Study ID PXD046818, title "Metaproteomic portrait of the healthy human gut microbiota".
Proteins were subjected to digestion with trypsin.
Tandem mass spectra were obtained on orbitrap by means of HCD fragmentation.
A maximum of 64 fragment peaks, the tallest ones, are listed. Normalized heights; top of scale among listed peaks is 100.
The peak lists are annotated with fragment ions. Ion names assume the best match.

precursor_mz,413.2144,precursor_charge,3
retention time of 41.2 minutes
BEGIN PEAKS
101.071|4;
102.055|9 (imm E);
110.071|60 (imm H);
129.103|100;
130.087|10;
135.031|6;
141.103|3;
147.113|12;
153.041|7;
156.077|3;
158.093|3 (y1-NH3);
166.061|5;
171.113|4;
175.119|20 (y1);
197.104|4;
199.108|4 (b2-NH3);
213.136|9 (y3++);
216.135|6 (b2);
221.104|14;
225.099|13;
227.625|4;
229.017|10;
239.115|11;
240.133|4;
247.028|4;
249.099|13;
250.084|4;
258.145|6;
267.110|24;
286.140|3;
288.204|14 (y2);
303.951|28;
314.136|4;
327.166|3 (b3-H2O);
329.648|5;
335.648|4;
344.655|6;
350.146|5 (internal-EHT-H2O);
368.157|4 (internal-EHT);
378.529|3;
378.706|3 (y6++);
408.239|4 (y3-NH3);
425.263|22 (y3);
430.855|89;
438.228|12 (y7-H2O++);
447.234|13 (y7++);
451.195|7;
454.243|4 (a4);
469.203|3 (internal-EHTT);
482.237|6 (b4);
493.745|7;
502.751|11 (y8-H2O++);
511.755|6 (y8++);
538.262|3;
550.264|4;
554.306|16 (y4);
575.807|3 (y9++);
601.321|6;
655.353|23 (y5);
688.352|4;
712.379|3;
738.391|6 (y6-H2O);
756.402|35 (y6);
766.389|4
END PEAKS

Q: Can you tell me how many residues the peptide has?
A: 10 residues.

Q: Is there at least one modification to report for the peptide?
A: Nope.

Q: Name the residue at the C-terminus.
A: Arginine [R].

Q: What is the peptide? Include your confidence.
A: SKEHTTEHLR (99%)

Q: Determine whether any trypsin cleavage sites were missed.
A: Yes, 1: after K2.

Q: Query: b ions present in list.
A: b2 and b4.